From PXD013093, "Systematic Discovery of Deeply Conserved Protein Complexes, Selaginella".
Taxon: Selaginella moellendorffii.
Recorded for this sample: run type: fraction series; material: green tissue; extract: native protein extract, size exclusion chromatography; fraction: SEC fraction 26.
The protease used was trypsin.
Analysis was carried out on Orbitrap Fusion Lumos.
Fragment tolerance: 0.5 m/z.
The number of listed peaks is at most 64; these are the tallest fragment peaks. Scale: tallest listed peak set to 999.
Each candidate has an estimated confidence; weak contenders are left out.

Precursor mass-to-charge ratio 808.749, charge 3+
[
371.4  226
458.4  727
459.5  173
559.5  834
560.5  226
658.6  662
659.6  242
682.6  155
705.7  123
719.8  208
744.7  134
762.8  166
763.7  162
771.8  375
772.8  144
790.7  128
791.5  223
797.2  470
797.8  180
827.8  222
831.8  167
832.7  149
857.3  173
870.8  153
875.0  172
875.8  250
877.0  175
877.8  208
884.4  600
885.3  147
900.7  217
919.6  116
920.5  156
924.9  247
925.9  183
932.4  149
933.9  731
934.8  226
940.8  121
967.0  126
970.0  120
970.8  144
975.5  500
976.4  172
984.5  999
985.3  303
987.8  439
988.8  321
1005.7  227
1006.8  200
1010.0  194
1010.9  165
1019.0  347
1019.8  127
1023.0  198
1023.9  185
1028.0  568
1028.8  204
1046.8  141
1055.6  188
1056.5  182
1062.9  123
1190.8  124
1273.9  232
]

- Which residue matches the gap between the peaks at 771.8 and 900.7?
  The observed gap, 128.9, agrees with the residue mass of glutamate (E), 129.0.

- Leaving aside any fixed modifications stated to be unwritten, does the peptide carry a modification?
  No, none to report.

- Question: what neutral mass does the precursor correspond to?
  2423.225 Da, which is the difference m/z − 1.00728 multiplied by 3.

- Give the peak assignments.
  - 458.4: y4
- 559.5: y5
- 658.6: y6
- 771.8: y7
- 900.7: y8
- 987.8: y9
- 1005.7: b8
- 719.8: b12++
- 827.8: b14++
- 933.9: b16++
- 371.4: y3 or b3
- 1028.0: y18++ or b18++
- 459.5: y4 iso1
- 560.5: y5 iso1
- 659.6: y6 iso1
- 772.8: y7 iso1
- 988.8: y9 iso1

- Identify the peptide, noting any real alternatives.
  EIKDLYDQGFDISELVTSPVR
Conf.: 0.99